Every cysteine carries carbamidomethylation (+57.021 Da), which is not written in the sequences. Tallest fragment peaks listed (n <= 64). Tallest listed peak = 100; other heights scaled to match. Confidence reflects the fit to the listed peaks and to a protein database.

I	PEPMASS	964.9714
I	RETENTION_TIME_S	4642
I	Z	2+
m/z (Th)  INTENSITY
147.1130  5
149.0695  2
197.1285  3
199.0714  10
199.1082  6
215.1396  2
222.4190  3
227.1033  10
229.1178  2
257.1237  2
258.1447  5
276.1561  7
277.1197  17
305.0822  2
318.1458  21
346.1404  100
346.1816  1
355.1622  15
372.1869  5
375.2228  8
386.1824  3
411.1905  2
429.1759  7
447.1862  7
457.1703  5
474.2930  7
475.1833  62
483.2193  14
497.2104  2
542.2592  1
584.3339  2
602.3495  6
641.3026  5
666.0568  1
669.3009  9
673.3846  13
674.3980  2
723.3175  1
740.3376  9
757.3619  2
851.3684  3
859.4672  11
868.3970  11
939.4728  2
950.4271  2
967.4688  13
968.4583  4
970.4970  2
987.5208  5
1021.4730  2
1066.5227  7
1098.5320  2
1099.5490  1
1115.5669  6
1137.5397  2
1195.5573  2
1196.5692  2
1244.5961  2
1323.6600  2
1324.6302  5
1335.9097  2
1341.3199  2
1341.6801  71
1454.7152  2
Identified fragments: 147.1130 [y1 +K] | 276.1561 [y2 +E] | 375.2228 [y3 +V] | 474.2930 [y4 +V] | 602.3495 [y5 +Q] | 673.3846 [y6 +A] | 859.4672 [y7 +W] | 987.5208 [y8 +Q] | 1341.6801 [y11 +PEQ] | 199.0714 [b2 +TN[Ammonia-loss]] | 346.1404 [b3 +F] | 475.1833 [b4 +E] | 258.1447 [y2-H2O] | 584.3339 [y5-H2O] | 970.4970 [y8-NH3] | 1323.6600 [y11-H2O] | 457.1703 [b4-H2O] | 318.1458 [a3] | 447.1862 [a4] | 199.1082 [internal PE-CO] | 227.1033 [internal PE] | 229.1178 [internal VE] | 257.1237 [internal QQ] | 277.1197 [internal FE] | 355.1622 [internal PEQ] | 386.1824 [internal QWA] | 483.2193 [internal PEQQ] | 669.3009 [internal PEQQW] | 740.3376 [internal PEQQWA]
Top hit: TN[Ammonia-loss]FEIPEQQWAQVVEK
Confidence: moderate, 75%
Neutral mass: 1927.928 Da

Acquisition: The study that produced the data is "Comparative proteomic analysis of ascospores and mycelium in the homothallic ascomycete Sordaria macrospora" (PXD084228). Species sampled: Sordaria macrospora. Sample details: genotype: wild type; medium: SWG medium. The protease used was trypsin. Instrument and fragmentation method: Q Exactive HF, HCD.